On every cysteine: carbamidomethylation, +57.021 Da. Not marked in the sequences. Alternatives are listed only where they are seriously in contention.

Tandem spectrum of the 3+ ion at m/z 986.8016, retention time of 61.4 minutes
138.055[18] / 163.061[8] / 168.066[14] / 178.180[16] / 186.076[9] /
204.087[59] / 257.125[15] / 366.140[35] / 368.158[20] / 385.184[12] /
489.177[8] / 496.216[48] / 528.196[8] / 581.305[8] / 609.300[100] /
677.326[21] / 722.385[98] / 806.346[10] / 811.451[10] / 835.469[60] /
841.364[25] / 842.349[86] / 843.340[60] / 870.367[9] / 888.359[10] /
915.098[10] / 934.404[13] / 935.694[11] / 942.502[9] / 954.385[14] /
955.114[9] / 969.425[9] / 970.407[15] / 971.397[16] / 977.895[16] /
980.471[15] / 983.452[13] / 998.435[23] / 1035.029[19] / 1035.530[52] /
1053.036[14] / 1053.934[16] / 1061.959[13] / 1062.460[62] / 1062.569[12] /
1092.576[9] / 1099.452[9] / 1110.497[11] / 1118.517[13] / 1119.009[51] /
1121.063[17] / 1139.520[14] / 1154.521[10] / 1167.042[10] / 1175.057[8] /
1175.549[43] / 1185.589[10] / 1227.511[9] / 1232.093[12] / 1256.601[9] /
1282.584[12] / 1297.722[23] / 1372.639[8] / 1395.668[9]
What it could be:
  SQEMLEYSMQQKQSQIVEM[Oxidation]QVELR | 55%
  QNGSM[Oxidation]VGSDVAELLMQDCRQQERYK | 5%
The fragments do not clearly separate these candidates.
Precursor neutral mass: 2957.383 Da
Assignments (first sequence):
138.055[18] unassigned / 163.061[8] unassigned / 168.066[14] unassigned / 178.180[16] unassigned / 186.076[9] unassigned /
204.087[59] unassigned / 257.125[15] unassigned / 366.140[35] unassigned / 368.158[20] unassigned / 385.184[12] unassigned /
489.177[8] unassigned / 496.216[48] unassigned / 528.196[8] unassigned / 581.305[8] unassigned / 609.300[100] unassigned /
677.326[21] unassigned / 722.385[98] unassigned / 806.346[10] unassigned / 811.451[10] unassigned / 835.469[60] unassigned /
841.364[25] b_14-NH3++ / 842.349[86] unassigned / 843.340[60] unassigned / 870.367[9] unassigned / 888.359[10] unassigned /
915.098[10] unassigned / 934.404[13] unassigned / 935.694[11] unassigned / 942.502[9] unassigned / 954.385[14] unassigned /
955.114[9] unassigned / 969.425[9] unassigned / 970.407[15] unassigned / 971.397[16] unassigned / 977.895[16] unassigned /
980.471[15] unassigned / 983.452[13] unassigned / 998.435[23] unassigned / 1035.029[19] unassigned / 1035.530[52] unassigned /
1053.036[14] unassigned / 1053.934[16] unassigned / 1061.959[13] unassigned / 1062.460[62] unassigned / 1062.569[12] unassigned /
1092.576[9] unassigned / 1099.452[9] b_9+ / 1110.497[11] unassigned / 1118.517[13] unassigned / 1119.009[51] unassigned /
1121.063[17] y_18++ / 1139.520[14] unassigned / 1154.521[10] unassigned / 1167.042[10] unassigned / 1175.057[8] unassigned /
1175.549[43] unassigned / 1185.589[10] y_19++ / 1227.511[9] b_10+ / 1232.093[12] unassigned / 1256.601[9] unassigned /
1282.584[12] unassigned / 1297.722[23] unassigned / 1372.639[8] unassigned / 1395.668[9] unassigned

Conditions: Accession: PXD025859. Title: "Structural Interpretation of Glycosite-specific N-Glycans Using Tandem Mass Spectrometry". Sample details: organism: Mus musculus; material: brain; treatment: hexosaminidase. The proteins had been digested by trypsin. Recorded with HCD fragmentation (instrument: Orbitrap Fusion Lumos).